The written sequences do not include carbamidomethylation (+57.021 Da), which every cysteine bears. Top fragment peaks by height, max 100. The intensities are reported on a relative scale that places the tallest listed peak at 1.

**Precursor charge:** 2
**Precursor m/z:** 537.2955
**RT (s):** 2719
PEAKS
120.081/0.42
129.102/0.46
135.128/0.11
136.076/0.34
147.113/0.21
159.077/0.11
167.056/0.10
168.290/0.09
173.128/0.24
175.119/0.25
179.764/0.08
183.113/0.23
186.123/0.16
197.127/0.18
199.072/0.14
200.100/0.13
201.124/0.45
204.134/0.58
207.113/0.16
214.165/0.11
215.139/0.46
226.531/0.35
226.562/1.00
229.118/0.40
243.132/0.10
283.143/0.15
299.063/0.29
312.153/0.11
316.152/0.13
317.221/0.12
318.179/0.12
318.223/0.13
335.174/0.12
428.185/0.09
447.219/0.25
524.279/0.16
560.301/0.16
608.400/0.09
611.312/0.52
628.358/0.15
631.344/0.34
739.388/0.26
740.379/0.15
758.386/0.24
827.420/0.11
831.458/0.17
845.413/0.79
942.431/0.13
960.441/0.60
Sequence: TLEGILENGK (99%)
PTMs: none
Chemical formula: C46H80N12O17
Calculated monoisotopic mass: 1072.5764 Da
Precursor error: +0.0 ppm
Matched intensity: 21%
Marked peaks:
* 147.11 = y1
* 204.13 = y2
* 318.18 = y3
* 447.22 = y4
* 560.30 = y5
* 215.14 = b2
* 129.10 = y1-H2O
* 186.12 = y2-H2O
* 197.13 = b2-H2O
Apparently also in the isolation window: LDSFSSVYR, charge 2, m/z 537.27; its peaks: y1 175.12, b2 229.12, b3 316.15, y4 524.28, y5 611.31, y6 758.39, y7 845.41, y8 960.44

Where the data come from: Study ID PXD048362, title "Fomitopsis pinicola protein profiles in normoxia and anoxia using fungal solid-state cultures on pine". This one is from Fomitopsis pinicola. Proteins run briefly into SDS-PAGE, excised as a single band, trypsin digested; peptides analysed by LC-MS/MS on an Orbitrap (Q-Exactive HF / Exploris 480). Digestion was done with trypsin. The experiment used Orbitrap Exploris 480 as its mass spectrometer.